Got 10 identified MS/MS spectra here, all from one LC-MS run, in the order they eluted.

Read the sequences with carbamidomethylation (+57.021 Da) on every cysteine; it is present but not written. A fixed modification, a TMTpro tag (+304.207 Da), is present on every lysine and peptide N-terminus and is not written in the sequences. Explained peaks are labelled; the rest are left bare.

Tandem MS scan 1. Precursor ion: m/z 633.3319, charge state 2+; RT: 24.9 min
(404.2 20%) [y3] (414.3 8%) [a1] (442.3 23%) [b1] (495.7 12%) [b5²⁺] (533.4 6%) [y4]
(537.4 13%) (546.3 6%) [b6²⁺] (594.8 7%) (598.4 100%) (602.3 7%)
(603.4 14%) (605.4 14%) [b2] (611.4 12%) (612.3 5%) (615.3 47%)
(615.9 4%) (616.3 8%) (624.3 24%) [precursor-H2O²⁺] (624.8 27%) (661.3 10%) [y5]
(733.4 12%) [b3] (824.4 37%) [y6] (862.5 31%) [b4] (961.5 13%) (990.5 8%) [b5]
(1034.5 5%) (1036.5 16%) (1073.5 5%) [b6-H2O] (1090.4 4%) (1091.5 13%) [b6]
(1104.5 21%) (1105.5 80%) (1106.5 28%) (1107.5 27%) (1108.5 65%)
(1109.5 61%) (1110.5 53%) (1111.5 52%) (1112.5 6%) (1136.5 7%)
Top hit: HYQEQTR 0.99
Modified residues: only the fixed ones
Measured neutral mass: 1264.649 Da
Order taken from the database: none

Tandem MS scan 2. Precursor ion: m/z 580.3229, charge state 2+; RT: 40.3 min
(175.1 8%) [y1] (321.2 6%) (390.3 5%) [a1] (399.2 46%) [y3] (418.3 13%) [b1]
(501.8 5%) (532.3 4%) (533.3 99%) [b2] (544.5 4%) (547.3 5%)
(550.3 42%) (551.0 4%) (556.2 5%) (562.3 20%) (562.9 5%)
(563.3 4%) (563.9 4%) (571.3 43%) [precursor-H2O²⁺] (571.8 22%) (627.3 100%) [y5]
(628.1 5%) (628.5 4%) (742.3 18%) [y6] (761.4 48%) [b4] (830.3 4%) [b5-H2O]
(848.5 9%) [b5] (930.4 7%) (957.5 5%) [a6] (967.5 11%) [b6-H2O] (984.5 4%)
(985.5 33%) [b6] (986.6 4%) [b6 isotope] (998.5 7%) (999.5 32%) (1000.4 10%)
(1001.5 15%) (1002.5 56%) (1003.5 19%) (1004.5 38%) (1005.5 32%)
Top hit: IDVESHR 0.99
Modified residues: only the fixed ones
Measured neutral mass: 1158.631 Da
Order taken from the database: V3-E4

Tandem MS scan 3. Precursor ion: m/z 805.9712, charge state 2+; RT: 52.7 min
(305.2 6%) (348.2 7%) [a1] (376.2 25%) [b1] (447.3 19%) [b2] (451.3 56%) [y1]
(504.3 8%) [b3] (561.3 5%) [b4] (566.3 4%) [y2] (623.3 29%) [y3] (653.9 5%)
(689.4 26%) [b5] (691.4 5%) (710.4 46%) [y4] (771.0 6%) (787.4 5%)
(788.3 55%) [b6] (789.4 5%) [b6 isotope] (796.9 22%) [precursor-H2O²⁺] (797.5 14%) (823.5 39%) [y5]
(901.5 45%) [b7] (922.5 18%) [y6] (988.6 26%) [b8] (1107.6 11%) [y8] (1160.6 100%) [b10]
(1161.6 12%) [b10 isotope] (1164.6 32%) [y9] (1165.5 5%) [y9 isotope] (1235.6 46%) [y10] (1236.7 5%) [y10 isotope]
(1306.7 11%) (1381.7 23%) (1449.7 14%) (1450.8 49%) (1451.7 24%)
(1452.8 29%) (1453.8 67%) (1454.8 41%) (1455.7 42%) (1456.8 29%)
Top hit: AAGGQVLSGDK 0.99
Modified residues: only the fixed ones
Measured neutral mass: 1609.928 Da
Order taken from the database: none

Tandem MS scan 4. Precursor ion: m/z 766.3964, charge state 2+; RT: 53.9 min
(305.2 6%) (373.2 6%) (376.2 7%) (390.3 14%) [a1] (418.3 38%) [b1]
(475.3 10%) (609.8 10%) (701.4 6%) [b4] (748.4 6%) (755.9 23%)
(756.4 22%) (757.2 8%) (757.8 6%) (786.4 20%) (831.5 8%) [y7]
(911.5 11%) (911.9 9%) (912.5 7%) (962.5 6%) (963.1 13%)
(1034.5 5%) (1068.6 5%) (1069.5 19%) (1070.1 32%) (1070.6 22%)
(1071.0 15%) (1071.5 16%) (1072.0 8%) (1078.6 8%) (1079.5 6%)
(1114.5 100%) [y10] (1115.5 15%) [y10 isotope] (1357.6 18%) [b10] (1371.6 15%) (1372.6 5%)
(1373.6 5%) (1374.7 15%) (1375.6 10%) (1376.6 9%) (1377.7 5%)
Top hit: LPGECGPQVDR 0.90
Modified residues: only the fixed ones
Measured neutral mass: 1530.778 Da
Order taken from the database: P2-E4, C5-D10

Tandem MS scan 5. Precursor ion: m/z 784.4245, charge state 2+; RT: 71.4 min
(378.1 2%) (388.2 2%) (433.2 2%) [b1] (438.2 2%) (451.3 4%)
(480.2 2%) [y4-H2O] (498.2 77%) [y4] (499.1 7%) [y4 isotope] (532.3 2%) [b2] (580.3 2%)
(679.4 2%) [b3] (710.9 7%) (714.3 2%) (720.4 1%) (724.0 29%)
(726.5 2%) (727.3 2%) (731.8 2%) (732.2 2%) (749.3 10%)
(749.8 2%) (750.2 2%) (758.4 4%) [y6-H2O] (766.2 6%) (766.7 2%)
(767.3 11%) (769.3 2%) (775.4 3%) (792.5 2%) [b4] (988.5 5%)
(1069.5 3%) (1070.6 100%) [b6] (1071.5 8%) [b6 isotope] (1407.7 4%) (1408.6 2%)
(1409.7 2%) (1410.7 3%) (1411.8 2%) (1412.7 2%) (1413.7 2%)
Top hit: QVFLYDPPER 0.98
Modified residues: only the fixed ones
Measured neutral mass: 1566.834 Da
Order taken from the database: Y5-D6, P7-R10

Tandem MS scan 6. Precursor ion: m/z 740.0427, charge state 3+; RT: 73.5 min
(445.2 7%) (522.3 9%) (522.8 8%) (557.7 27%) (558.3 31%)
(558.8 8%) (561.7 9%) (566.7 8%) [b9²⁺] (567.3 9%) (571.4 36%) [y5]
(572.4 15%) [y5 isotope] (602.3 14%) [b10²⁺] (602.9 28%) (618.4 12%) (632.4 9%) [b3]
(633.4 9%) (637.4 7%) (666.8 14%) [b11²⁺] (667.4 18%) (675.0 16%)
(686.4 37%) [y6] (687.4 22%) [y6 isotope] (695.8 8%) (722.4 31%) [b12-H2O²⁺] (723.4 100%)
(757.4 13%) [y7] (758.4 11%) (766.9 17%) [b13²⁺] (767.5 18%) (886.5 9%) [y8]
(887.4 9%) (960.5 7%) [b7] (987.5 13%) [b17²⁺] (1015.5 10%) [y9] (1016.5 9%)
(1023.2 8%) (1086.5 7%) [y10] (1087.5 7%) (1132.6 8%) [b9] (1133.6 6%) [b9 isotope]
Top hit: DLVAEGATAAEEADPEVAR 0.99
Modified residues: only the fixed ones
Measured neutral mass: 2217.106 Da
Order taken from the database: D1-V3, A4-A7, T8-A9, P15-V17, A18-R19

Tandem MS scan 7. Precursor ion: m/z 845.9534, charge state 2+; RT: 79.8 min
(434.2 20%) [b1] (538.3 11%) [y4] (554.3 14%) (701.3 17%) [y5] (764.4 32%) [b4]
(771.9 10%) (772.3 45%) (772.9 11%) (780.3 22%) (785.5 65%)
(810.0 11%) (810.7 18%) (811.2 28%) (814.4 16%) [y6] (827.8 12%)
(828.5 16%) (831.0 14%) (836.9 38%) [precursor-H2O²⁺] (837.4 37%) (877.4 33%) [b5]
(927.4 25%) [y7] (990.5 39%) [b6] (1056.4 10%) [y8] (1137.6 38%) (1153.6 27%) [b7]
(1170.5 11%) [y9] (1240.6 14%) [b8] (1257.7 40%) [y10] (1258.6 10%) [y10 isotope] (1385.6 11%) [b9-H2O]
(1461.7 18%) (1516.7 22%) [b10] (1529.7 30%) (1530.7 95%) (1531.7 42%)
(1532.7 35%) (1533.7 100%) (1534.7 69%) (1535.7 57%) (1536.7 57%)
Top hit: ESNEILYSYLR 0.99
Modified residues: only the fixed ones
Measured neutral mass: 1689.892 Da
Order taken from the database: Y9-L10

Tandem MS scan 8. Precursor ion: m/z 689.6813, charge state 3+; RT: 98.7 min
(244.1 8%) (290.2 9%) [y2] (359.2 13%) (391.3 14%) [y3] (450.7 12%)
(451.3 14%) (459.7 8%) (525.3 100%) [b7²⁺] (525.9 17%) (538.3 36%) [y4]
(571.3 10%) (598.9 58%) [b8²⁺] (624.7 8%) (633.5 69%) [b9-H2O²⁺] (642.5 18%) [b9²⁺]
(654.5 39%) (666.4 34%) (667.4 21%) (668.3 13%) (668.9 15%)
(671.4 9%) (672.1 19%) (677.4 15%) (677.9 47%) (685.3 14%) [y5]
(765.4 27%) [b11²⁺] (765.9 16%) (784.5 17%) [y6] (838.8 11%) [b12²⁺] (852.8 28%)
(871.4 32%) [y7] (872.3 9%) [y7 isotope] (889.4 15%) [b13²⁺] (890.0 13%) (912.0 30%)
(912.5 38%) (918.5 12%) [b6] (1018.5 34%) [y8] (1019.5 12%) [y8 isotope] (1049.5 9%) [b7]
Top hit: VQNASNMFSVFFTDR 0.99
Modified residues: only the fixed ones
Measured neutral mass: 2066.022 Da
Order taken from the database: V1-N6, D14-R15

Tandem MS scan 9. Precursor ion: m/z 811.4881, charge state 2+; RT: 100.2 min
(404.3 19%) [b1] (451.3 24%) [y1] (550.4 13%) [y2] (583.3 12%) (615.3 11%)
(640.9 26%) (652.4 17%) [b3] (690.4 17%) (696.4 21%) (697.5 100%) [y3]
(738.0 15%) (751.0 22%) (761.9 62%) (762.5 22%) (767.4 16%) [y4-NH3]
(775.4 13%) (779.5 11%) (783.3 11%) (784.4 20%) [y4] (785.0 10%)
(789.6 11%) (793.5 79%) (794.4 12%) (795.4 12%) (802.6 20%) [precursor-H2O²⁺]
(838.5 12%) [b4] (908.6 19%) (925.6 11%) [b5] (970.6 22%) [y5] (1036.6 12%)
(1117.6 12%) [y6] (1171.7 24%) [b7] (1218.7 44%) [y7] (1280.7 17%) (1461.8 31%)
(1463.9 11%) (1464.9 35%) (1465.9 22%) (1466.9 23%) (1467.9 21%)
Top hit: VTFWSFVK 0.90
Modified residues: only the fixed ones
Measured neutral mass: 1620.962 Da
Order taken from the database: none

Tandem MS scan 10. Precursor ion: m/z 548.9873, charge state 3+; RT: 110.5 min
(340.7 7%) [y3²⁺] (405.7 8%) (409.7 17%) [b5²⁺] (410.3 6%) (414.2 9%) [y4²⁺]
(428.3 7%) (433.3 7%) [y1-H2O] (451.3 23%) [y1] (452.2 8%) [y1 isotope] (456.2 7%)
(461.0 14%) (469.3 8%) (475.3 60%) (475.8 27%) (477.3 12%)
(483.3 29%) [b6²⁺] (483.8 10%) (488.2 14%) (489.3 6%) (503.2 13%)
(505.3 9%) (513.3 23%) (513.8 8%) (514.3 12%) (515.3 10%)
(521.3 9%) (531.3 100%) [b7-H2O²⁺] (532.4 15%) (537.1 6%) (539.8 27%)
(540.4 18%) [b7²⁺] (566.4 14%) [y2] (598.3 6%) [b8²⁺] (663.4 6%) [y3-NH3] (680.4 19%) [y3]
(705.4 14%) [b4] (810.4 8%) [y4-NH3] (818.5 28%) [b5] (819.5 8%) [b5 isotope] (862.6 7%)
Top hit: TLADIFNDK 0.99
Modified residues: only the fixed ones
Measured neutral mass: 1643.940 Da
Order taken from the database: T1-D4

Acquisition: Species of origin: Streptomyces formicae. Conditions of this sample: material: whole-cell biomass; medium: SFM agar; time: 5 days growth. Protease: trypsin. How were the spectra acquired? On Orbitrap Eclipse, using CID. Fragments were measured at unit resolution, so match them within 0.5 m/z.